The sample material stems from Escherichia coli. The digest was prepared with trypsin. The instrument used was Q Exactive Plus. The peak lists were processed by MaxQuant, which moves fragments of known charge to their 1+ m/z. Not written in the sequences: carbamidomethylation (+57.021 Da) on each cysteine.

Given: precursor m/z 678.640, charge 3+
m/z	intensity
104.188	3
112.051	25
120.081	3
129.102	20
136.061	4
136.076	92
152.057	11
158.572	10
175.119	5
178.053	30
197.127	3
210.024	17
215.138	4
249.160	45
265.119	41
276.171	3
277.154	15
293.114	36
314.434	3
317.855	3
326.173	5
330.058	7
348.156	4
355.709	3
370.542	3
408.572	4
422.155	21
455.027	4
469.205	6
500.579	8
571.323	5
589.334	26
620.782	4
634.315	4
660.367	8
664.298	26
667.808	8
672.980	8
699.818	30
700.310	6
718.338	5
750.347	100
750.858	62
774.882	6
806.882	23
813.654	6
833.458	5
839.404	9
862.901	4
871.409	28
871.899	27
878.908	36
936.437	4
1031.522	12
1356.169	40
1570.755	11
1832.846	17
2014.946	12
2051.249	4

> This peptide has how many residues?
It has 17 residues.

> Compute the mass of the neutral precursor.
With 1.00728 as the proton mass, (m/z − 1.00728) × 3 = 2032.898 Da.

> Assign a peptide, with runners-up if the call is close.
YEEITASCSCGNVM(+15.99)KIR (near certain, 99%)

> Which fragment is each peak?
* 136.08 = immonium Y
* 175.12 = y1+
* 197.13 = internal-IT-H2O
* 215.14 = internal-IT
* 265.12 = a2+
* 293.11 = b2+
* 422.16 = b3+
* 620.78 = y10++
* 664.30 = y11++
* 699.82 = y12++
* 718.34 = y13-CH4SO++
* 750.35 = y13++
* 774.88 = y14-CH4SO++
* 806.88 = y14++
* 833.46 = y7+
* 839.40 = y15-CH4SO++
* 871.41 = y15++

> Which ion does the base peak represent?
The m/z 750.347 peak is y13++, meaning the last 13 residues (TASCSCGNVMKIR), charge 2+.

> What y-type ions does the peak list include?
y1, y7, y10, y11, y12, y13, y14 and y15.